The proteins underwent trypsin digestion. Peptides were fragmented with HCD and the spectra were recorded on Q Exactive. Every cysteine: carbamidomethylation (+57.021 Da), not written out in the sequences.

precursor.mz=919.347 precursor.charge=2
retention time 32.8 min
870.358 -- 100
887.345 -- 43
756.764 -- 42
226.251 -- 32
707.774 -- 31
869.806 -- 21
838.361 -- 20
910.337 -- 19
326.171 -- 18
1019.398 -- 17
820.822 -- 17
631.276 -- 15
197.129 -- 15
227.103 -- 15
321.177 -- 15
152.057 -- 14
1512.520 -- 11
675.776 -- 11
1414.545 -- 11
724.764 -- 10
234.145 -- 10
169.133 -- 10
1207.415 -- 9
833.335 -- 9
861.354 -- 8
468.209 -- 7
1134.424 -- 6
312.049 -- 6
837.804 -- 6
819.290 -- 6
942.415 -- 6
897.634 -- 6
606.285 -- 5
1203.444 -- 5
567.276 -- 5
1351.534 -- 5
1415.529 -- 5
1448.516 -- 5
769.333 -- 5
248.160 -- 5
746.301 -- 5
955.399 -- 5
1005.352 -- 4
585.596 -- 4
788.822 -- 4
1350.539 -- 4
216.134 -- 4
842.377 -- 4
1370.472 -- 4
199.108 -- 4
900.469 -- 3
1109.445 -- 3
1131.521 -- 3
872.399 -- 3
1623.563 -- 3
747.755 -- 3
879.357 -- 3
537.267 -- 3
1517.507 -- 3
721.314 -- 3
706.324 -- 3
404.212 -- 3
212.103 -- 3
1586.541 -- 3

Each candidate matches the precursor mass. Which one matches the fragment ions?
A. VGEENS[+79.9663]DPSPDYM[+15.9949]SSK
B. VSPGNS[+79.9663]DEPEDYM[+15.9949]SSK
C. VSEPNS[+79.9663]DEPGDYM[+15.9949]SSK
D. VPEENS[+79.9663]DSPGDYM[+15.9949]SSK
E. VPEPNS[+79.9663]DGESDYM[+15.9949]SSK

E, sequence VPEPNS[+79.9663]DGESDYM[+15.9949]SSK.

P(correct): 0.99
Peak identities:
ion	m/z
a2	169.13
b2	197.13
int PE-CO	199.11
int PN	212.10
y2-H2O	216.13
int PE	227.10
y2	234.15
y3	321.18
b3	326.17
y4-CH4SO	404.21
y4	468.21
b5	537.27
y5-CH4SO	567.28
b6-H3PO4	606.29
y5	631.28
y13-H3PO4^2	707.77
b7-H3PO4	721.31
y13-CH4SO^2	724.76
y6	746.30
y13-H2O^2	747.76
y13^2	756.76
y7-CH4SO	769.33
b7	819.29
y15-H3PO4^2	820.82
y7	833.34
y15^2	869.81
prec-H3PO4^2	870.36
prec-CH4SO^2	887.35
prec-H2O^2	910.34
y9-CH4SO	955.40
b9	1005.35
y9	1019.40
b11-H3PO4	1109.45
y10	1134.42
y11-H3PO4	1203.44
b11	1207.42
b12	1370.47
y13-H3PO4	1414.55
y13-CH4SO	1448.52
y13	1512.52
b13	1517.51
b14-H2O	1586.54
y14-H2O	1623.56